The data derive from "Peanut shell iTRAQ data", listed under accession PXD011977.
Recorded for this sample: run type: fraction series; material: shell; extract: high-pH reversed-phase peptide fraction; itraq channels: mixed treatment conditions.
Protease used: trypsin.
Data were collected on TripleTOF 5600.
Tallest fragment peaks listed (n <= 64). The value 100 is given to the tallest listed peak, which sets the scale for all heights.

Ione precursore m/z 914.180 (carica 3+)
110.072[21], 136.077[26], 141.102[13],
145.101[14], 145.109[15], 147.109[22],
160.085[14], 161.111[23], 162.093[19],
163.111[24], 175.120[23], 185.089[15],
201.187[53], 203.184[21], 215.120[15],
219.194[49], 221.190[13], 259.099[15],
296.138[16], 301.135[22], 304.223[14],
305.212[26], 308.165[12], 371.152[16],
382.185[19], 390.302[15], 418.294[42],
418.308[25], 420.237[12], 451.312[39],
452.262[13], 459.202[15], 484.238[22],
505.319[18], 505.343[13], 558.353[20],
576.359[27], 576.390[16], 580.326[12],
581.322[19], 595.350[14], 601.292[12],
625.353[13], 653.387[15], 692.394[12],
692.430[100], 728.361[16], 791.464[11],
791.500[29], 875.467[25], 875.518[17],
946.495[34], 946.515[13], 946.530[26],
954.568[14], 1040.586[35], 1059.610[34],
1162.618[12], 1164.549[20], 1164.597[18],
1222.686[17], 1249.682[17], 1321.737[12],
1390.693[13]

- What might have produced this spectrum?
    [+304.2054]-ISAPSDAIYVGLGTHYVPSGK[+304.2054] [99%]

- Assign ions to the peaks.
  H immonium 110.07, Y immonium 136.08, int. GTH 296.14, tag ion 305.21, a1 390.30, b1 418.29, y1 451.31, int. GTHY 459.20, int. PSDAI 484.24, b2 505.32, b3-18 558.35, b3 576.36, y9^2 625.35, y4 692.43, y5 791.50, b6 875.47, b7 946.52, y6 954.57, b8 1059.61, b9 1222.69, y9 1249.68, b10 1321.74

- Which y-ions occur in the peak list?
  y1, y4, y5, y6 and y9.

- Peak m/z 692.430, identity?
  The annotation at m/z 692.430 is y4, which stands for the last 4 residues (PSGK), charge 1+.